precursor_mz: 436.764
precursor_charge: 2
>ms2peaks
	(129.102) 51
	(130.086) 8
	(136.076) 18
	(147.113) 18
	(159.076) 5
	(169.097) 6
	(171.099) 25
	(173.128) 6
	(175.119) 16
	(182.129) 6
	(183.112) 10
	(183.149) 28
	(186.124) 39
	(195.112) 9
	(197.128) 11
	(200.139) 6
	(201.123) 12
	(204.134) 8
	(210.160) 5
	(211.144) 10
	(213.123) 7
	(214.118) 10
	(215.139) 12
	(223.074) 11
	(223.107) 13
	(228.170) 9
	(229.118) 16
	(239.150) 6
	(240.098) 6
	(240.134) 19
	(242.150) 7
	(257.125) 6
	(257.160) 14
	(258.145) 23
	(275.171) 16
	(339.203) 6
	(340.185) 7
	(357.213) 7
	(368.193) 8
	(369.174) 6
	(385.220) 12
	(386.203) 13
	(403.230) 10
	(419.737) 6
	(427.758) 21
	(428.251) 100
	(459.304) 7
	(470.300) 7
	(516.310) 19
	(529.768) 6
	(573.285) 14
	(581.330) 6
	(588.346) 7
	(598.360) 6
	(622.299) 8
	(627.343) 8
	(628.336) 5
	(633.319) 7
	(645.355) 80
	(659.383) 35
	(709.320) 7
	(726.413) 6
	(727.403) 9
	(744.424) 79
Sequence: KVEIQQK
Match probability: 0.99
Modifications: none; Chemical formula: C38H69N11O12; Calculated mass: 871.5127 Da; Bond coverage: 6 of 6; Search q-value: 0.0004; Source protein: Hsp90 chaperone protein kinase-targeting subunit (MGAL_10B003765, A0A8B6E8R1); Location: 63-69; Organism: Mytilus galloprovincialis; Measured neutral mass: 871.513 Da
Ion assignments:
129.102: y1-H2O
130.086: y1-NH3
147.113: y1
201.123: internal VE-CO
210.160: b2-H2O
211.144: b2-NH3
228.170: b2
229.118: internal VE
242.150: internal IQ
257.125: internal QQ
257.160: y2-H2O
258.145: y2-NH3
275.171: y2
339.203: b3-H2O
340.185: b3-NH3
357.213: b3
385.220: y3-H2O
386.203: y3-NH3
403.230: y3
427.758: p-H2O²⁺
428.251: p-NH3²⁺
470.300: b4
516.310: y4
581.330: b5-NH3
598.360: b5
627.343: y5-H2O
628.336: y5-NH3
645.355: y5
726.413: b6
727.403: y6-NH3
744.424: y6

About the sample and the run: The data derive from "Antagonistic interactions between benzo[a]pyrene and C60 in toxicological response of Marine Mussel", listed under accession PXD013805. Sample source (organism): Mytilus galloprovincialis. Sample conditions: material: digestive gland. Protease for the digest: trypsin. These spectra were measured on LTQ Orbitrap Velos.